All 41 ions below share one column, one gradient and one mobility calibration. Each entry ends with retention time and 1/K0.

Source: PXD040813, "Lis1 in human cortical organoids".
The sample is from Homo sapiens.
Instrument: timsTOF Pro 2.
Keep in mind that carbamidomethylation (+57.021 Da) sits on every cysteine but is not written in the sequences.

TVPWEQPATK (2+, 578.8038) RT 29.4 min; 1/K0 = 0.849
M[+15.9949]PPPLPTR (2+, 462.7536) RT 19.6 min; 1/K0 = 0.784
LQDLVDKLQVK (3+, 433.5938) RT 42.7 min; 1/K0 = 0.727
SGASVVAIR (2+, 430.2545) RT 19.5 min; 1/K0 = 0.754
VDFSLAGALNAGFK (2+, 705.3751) RT 72.3 min; 1/K0 = 0.932
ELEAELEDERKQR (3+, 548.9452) RT 18.6 min; 1/K0 = 0.784
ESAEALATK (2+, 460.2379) RT 10.1 min; 1/K0 = 0.757
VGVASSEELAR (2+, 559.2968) RT 22.5 min; 1/K0 = 0.852
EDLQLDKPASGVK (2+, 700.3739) RT 24.1 min; 1/K0 = 0.968
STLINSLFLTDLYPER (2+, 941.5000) RT 87.3 min; 1/K0 = 1.105
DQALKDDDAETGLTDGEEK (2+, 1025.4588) RT 28.5 min; 1/K0 = 1.098
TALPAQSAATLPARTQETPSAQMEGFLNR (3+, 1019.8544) RT 57.6 min; 1/K0 = 1.015
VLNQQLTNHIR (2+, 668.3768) RT 22.5 min; 1/K0 = 0.932
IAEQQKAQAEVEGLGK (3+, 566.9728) RT 28.0 min; 1/K0 = 0.851
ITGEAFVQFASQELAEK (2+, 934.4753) RT 73.0 min; 1/K0 = 1.121
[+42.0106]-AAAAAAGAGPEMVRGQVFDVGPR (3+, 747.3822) RT 61.9 min; 1/K0 = 0.985
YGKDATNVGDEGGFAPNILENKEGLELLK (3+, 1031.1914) RT 71.2 min; 1/K0 = 1.048
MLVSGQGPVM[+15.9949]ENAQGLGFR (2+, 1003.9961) RT 53.1 min; 1/K0 = 1.109
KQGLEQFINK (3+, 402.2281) RT 28.0 min; 1/K0 = 0.670
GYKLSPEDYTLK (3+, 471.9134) RT 39.7 min; 1/K0 = 0.757
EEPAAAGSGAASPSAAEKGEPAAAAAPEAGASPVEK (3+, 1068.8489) RT 34.2 min; 1/K0 = 1.042
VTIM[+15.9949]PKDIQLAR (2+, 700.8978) RT 36.7 min; 1/K0 = 0.957
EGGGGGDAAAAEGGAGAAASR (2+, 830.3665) RT 13.1 min; 1/K0 = 0.982
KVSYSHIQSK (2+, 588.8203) RT 3.8 min; 1/K0 = 0.860
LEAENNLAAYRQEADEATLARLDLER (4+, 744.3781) RT 60.2 min; 1/K0 = 0.937
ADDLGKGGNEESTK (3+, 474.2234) RT 3.1 min; 1/K0 = 0.738
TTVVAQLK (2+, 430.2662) RT 19.3 min; 1/K0 = 0.756
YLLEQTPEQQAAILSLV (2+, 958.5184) RT 93.5 min; 1/K0 = 1.085
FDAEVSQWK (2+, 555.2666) RT 38.0 min; 1/K0 = 0.822
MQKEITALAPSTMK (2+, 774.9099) RT 34.7 min; 1/K0 = 1.010
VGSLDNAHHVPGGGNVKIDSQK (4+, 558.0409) RT 22.7 min; 1/K0 = 0.854
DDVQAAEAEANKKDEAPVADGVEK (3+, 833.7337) RT 30.9 min; 1/K0 = 0.992
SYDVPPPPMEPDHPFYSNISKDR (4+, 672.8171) RT 51.6 min; 1/K0 = 0.875
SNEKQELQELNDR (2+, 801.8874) RT 18.8 min; 1/K0 = 0.980
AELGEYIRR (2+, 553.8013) RT 23.6 min; 1/K0 = 0.859
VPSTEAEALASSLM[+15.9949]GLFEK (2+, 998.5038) RT 88.7 min; 1/K0 = 1.091
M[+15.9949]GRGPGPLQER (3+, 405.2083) RT 8.3 min; 1/K0 = 0.670
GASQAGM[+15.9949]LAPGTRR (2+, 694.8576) RT 8.5 min; 1/K0 = 0.950
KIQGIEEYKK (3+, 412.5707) RT 9.7 min; 1/K0 = 0.695
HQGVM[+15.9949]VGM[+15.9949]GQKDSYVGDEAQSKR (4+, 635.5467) RT 16.0 min; 1/K0 = 0.889
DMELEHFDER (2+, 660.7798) RT 36.9 min; 1/K0 = 0.923